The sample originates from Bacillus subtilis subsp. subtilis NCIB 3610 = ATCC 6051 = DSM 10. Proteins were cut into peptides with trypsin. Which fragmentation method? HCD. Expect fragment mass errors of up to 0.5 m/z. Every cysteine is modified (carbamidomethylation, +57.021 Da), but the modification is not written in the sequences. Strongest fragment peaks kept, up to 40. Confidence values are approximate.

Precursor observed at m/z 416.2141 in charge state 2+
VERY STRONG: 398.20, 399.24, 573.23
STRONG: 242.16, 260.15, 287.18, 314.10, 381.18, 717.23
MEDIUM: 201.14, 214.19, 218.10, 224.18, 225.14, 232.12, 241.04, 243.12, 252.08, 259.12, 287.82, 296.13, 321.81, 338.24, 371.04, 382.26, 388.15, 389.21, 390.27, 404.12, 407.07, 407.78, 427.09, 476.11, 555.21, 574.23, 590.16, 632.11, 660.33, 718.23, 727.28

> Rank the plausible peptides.
1. NGSPSEIK (prob. 99%)

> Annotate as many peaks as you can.
y2 = 260.15; y4 = 476.11; y5 = 573.23; y5 2+ = 287.18; y6 = 660.33; y7 = 717.23; b3 = 259.12; b3-H2O = 241.04; b4-H2O = 338.24; y2-H2O or b3-NH3 = 242.16; b6-NH3 or y5-H2O = 555.21; prec-H2O 2+ = 407.07; y5 13C = 574.23; y7 13C = 718.23

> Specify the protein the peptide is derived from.
Repressor Rok (rok, O34857), residues 43 to 50.

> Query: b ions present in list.
b3.